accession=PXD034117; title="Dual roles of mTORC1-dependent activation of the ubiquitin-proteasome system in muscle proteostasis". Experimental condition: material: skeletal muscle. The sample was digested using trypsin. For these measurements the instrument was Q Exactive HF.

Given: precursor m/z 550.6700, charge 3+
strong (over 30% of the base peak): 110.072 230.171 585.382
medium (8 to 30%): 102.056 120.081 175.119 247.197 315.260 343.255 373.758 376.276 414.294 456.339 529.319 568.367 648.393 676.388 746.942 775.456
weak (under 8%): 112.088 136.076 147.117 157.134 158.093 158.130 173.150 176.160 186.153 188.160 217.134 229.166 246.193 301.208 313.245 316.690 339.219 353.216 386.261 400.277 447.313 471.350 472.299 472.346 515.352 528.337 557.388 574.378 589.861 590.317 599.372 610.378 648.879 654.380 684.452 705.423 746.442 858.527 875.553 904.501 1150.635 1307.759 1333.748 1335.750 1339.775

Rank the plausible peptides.
1. [TMT6plex]-IEGFVETLK[TMT6plex]R - fairly high

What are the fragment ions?
E immonium = 102.06; R-NH3 immonium = 112.09; F immonium = 120.08; y1-NH3 = 158.09; y1 = 175.12; intact tag = 230.17; a1 = 315.26; b1 = 343.26; y4^2 = 373.76; b2 = 472.30; y2-NH3 = 515.35; b3 = 529.32; y8^2 = 589.86; a4 = 648.39; y9^2 = 654.38; b4 = 676.39; b5 = 775.46; y5-NH3 = 858.53; y5 = 875.55; b6 = 904.50; y9 = 1307.76

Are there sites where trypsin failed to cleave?
1 missed, following K9.

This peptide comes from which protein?
Translation initiation factor eIF2B subunit beta (Eif2b2, Q99LD9), residues 15 to 24.

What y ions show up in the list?
y1, y4, y5, y8 and y9.

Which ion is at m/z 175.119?
m/z 175.119 is y1: the last residue (R), charge 1+.